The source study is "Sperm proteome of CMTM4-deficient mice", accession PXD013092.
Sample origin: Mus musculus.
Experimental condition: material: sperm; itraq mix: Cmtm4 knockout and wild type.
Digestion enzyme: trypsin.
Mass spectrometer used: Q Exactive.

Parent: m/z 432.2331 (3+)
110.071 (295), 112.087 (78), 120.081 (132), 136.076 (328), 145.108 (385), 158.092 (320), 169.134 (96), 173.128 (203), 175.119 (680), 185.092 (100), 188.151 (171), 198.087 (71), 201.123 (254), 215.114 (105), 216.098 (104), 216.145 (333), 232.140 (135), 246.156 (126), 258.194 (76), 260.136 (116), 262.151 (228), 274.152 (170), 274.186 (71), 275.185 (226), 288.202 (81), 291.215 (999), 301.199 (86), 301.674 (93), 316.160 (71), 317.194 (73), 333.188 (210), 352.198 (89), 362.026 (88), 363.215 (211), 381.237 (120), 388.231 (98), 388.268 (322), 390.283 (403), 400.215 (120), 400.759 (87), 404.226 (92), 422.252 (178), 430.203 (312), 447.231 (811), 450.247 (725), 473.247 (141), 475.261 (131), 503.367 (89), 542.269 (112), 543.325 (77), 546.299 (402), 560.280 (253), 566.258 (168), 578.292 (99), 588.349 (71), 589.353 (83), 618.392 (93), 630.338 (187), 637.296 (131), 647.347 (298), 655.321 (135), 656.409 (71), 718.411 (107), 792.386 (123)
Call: [iTRAQ4plex]-AFSPTTVNTGR
How sure: very strong, 99%
Also possible: n/a
PTMs: an iTRAQ 4-plex tag on the N-terminus
Theoretical neutral mass: 1293.6799 Da
Precursor mass error: -1.9 ppm
Matched intensity: 50%
Backbone bonds with an ion: 9 of 10
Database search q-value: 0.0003
Protein: Protein transport protein Sec61 subunit alpha isoform 1 (Sec61a1, P61620)
Location: 195-205
Protein's organism: Mus musculus
Fragment matches:
112.087,Imm-R-NH3
120.081,Imm-F
145.108,intact tag
158.092,y1-NH3
173.128,internal TV-CO
175.119,y1
185.092,internal SP
188.151,a1
198.087,internal NT-H2O
201.123,internal TV
215.114,y2-NH3
216.098,internal NT
216.145,b1
232.140,y2
316.160,y3-NH3
333.188,y3
363.215,b2
422.252,a3
430.203,y4-NH3
447.231,y4
450.247,b3
546.299,y5
630.338,b5-H2O
647.347,y6